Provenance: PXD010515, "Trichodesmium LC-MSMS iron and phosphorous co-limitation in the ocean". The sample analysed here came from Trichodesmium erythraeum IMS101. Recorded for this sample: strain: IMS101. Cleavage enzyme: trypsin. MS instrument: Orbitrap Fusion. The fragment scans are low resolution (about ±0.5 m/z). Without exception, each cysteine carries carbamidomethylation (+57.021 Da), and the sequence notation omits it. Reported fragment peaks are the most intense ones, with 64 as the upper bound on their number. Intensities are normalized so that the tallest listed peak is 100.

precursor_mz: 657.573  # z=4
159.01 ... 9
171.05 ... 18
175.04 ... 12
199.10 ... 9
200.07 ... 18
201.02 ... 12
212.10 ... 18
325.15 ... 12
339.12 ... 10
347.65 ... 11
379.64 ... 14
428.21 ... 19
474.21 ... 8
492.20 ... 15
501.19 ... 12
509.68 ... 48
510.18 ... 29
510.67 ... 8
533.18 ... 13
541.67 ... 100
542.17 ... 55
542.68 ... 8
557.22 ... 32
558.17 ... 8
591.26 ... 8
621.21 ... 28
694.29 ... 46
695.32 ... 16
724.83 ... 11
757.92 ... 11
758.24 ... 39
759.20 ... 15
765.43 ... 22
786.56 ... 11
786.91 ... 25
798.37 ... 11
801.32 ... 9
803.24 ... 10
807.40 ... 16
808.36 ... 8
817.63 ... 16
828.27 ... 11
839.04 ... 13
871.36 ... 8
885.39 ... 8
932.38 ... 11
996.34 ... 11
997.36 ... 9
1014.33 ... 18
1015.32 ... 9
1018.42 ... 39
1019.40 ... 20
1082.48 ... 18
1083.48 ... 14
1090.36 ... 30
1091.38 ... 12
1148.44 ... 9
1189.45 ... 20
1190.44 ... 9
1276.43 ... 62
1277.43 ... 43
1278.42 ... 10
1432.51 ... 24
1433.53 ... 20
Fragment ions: b2 at 171.05, y1 at 175.04, b4-18 at 339.12, y6^2+ at 379.64, a5 at 428.21, y4-18 at 474.21, y4 at 492.20, y9^2+ at 541.67, y5 at 621.21, y18^3+ at 724.83, y19^3+ at 757.92, y6 at 758.24, y6 isotope at 759.20, y20^3+ at 786.91, y13^2+ at 801.32, y7 at 871.36, y9 at 1082.48, y9 isotope at 1083.48
Peptide: LGVSVMRPEGQEFDPNLHEAVM(+15.99)R [almost certain]
Elemental formula: C112H179N33O36S2; Calculated monoisotopic mass: 2626.2632 Da; Cleavages seen: 11 of 22; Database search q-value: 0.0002; From protein: Protein GrpE (grpE, Q114R5); Protein's organism: Trichodesmium erythraeum; Stretches of unproven order: L1-G2, M6-G10, Q11-D14, P15-N16, A20-M22